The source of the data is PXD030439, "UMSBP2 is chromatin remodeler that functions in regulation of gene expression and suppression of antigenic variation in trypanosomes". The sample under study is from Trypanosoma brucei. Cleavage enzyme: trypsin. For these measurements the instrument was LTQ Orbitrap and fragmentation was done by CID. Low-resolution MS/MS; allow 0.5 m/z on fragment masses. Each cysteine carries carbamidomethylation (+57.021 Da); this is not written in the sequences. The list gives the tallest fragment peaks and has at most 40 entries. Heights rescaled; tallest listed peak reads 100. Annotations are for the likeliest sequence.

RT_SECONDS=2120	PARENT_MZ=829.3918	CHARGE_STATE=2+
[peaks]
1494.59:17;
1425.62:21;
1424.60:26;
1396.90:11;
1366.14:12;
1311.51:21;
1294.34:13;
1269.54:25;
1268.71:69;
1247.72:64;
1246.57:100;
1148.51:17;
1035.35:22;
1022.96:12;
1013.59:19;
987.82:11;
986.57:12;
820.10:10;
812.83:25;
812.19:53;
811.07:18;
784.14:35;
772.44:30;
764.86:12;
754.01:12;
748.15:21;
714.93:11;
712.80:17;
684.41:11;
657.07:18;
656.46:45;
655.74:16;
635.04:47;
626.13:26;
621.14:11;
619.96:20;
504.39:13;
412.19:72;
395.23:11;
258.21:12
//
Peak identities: 1246.57 -> y11 | 772.44 -> y13++ | 412.19 -> b3 | 1035.35 -> b9 | 1148.51 -> b10 | 1311.51 -> b11 | 1424.60 -> b12 | 258.21 -> b2-NH3 | 395.23 -> b3-NH3 | 1294.34 -> b11-NH3 | 1494.59 -> b13-NH3 | 820.10 -> p-H2O++ | 1247.72 -> y11 13C | 1425.62 -> b12 13C
Assignment: NCDPNAPLMLYISK + a sodium ion in place of a proton (+21.982 Da) (site open) - 90%
Protein match: Elongation factor 2 (Tb10.70.2650, Q38BE4)
Residues: 371-384
Observed mass: 1656.769 Da